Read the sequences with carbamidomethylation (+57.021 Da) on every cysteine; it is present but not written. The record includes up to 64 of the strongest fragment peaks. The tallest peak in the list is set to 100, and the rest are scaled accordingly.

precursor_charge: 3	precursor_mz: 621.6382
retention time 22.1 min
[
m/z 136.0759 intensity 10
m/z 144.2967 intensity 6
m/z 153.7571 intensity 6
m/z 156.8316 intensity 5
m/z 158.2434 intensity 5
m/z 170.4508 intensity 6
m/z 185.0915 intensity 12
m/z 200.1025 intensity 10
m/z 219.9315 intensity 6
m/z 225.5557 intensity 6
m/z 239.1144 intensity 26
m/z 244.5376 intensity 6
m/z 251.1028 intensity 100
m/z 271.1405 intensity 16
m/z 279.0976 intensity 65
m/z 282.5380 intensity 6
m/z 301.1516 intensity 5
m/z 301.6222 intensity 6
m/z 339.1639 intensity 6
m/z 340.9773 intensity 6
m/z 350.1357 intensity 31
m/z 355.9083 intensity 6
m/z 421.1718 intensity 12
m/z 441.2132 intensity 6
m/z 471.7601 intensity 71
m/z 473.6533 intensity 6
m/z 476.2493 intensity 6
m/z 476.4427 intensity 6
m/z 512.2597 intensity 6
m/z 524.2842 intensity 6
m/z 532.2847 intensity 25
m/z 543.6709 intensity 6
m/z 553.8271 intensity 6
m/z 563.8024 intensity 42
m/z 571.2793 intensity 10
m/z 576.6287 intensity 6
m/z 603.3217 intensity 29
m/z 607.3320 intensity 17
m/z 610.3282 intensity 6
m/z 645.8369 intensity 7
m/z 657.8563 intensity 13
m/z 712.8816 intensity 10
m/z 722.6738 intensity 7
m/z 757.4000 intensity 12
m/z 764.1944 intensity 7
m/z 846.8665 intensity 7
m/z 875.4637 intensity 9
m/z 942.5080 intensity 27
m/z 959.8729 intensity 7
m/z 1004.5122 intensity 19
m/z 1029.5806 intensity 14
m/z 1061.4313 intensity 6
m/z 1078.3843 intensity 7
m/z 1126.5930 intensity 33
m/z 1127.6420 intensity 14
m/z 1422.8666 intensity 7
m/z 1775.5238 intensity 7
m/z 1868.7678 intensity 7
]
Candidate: DYAAQTSPSPK[GG]AGAATGR (prob. 0.99)
Molecular formula: C77H123N25O29
Calculated mass: 1861.8919 Da
Precursor error: +0.5 ppm
Intensity explained: 60%
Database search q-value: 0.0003
Species: Homo sapiens
Measured neutral mass: 1861.893 Da
Marked peaks:
- y6, 532.28
- y7, 603.32
- y9, 942.51
- y9++, 471.76
- y11, 1126.59
- y11++, 563.80
- b2, 279.10
- b3, 350.14
- b4, 421.17
- a2, 251.10
- int(SP), 185.09
- int(AQ), 200.10
- int(AAQ), 271.14
- int(AQT), 301.15
- int(PSPK[GG]), 524.28
- int(PK[GG]AGAA), 610.33
- immonium Y, 136.08

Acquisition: Organism of origin: Homo sapiens. Experimental condition: material: kidney cells; treatment: proteasome inhibitor MG132; dose: 1 mM; time: 16 hours; medium: SILAC DMEM with 10% dialyzed fetal bovine serum; extract: K-ε-GG ubiquitin remnant peptide enrichment; method: SILAC (heavy Arg10/Lys6 vs light), Orbitrap Elite; silac mix: ASB11 overexpression (heavy) vs empty vector (light). Proteins were subjected to digestion with trypsin. Peptides were fragmented with HCD.